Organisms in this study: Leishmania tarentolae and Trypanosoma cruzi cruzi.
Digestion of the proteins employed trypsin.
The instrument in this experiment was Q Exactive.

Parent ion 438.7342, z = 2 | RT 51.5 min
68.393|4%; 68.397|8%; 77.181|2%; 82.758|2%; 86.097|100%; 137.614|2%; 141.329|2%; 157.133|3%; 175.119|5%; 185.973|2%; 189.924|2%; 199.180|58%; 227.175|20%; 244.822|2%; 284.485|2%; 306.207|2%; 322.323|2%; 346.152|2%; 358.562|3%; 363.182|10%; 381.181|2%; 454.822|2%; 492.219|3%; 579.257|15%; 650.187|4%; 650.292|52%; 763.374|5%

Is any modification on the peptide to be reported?
No.

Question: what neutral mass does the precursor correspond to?
Computed: 875.454 Da. Method: (m/z − 1.00728) × 2.

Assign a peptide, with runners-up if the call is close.
1. LLASEGMR | 99%

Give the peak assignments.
{"y1": 175.119, "y3": 363.182, "y4": 492.219, "y5": 579.257, "y6": 650.292, "y7": 763.374, "b2": 227.175, "y3-NH3": 346.152, "a2": 199.180, "imm(L/I)": 86.097}

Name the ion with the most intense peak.
The annotation at m/z 86.097 is imm(L/I), which stands for the immonium ion of leucine or isoleucine.

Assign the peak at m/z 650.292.
The ion y6 accounts for m/z 650.292: the last 6 residues (ASEGMR), charge 1+.

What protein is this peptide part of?
Uncharacterized protein (LtaPh_1500700, A0A640KBX9, Leishmania tarentolae), residues 104 to 111 (shared; other genes: 3).

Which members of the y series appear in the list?
y1, y3, y4, y5, y6 and y7.